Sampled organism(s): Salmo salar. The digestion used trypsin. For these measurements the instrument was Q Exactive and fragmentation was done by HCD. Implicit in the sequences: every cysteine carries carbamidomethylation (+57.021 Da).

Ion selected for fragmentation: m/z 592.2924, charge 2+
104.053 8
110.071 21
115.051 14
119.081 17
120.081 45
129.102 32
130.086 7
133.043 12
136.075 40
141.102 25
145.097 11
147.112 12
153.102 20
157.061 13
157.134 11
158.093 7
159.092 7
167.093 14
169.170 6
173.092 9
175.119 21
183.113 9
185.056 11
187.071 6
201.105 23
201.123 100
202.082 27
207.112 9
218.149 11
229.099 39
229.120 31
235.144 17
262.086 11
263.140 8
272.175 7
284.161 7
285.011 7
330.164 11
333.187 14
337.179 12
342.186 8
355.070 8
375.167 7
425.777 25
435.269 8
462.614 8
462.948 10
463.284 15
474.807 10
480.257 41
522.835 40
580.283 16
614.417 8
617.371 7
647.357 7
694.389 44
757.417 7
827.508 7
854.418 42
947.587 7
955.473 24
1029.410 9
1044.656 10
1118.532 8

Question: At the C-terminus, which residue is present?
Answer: Arginine, written R.

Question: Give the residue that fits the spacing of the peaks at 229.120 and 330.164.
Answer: Observed difference: 101.044. Matching residue: threonine (T). Residue mass: 101.048.

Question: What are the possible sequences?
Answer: DLTCTLFTGR
Confidence in the match: 99%

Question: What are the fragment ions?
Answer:
ion	m/z
imm(F)	120.081
imm(C(cam))	133.043
y1-NH3	158.093
y1	175.119
a2	201.123
b2	229.120
b3	330.164
y3	333.187
LTC internal	375.167
y4	480.257
y6	694.389
y7	854.418
y8	955.473